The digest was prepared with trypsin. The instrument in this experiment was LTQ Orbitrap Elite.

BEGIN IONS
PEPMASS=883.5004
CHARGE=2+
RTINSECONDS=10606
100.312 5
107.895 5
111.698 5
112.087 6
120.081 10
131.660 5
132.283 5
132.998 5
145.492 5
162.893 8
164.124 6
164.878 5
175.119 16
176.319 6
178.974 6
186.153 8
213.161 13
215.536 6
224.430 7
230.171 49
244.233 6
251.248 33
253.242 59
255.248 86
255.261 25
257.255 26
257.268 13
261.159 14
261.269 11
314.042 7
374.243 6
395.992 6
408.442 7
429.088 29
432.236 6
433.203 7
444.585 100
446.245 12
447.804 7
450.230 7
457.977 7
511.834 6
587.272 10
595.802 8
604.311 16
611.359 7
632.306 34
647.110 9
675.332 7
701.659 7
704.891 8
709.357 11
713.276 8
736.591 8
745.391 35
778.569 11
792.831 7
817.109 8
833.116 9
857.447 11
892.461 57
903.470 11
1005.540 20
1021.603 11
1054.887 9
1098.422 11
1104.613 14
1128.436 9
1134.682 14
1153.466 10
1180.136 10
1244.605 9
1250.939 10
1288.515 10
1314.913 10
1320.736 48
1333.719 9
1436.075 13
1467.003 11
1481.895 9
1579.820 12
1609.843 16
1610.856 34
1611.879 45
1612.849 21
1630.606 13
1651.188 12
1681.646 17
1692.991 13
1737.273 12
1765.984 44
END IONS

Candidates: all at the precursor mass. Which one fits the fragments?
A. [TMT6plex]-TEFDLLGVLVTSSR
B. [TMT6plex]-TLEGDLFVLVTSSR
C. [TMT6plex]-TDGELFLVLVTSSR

[TMT6plex]-TDGELFLVLVTSSR (C). Count the b and y ions that match: 4 for A, 6 for B and 11 for C.

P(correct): 99%
Fragment assignments: [(112.087, "imm(R-NH3)"), (120.081, "imm(F)"), (175.119, "y1"), (230.171, "whole tag"), (374.243, "internal LFL"), (433.203, "y4-NH3"), (446.245, "b2"), (450.230, "y4"), (604.311, "a4"), (632.306, "b4"), (745.391, "b5"), (892.461, "b6"), (1005.540, "b7"), (1021.603, "y9"), (1104.613, "b8"), (1134.682, "y10"), (1320.736, "y12"), (1765.984, "precursor")]